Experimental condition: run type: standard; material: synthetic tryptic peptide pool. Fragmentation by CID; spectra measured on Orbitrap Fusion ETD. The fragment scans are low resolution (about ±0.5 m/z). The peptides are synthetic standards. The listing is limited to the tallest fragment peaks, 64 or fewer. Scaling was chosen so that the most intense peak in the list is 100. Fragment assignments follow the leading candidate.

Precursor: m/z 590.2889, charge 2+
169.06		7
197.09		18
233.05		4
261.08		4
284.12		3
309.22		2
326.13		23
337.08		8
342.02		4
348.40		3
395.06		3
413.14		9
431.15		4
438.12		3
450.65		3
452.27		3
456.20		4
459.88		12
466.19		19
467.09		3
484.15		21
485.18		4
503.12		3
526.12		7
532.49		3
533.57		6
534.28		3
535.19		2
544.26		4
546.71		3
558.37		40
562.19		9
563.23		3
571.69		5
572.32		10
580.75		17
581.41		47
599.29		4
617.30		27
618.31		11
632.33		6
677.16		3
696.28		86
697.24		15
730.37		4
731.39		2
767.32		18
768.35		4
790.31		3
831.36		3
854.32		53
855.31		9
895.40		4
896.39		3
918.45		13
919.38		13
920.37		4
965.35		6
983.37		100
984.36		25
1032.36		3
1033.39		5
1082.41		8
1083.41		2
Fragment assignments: y4 (452.27) | y5 (599.29) | y6 (696.28) | y7 (767.32) | y8 (854.32) | y9 (983.37) | y10 (1082.41) | b2 (197.09) | b3 (326.13) | b4 (413.14) | b5 (484.15) | b10 (1033.39) | y9-H2O (965.35) | b4-H2O (395.06) | b5-H2O (466.19) | a2 (169.06) | a5 (456.20) | parent-H2O++ (581.41) | b5-H2O M+1 (467.09) | b5 M+1 (485.18) | y6 M+1 (697.24) | y7 M+1 (768.35) | y8 M+1 (855.31) | y9 M+1 (984.36) | y10 M+1 (1083.41)
Peptide call: PVESAPM[+15.9949]FSAK [confident, 99%]
Mods: oxidation on M7 | Precursor error: -0.8 ppm | Matched intensity: 65% | Bonds covered: 8 of 10 | Measured neutral mass: 1178.563 Da | Cleavage: one end was not made by the enzyme | Order taken from the database: F8-A10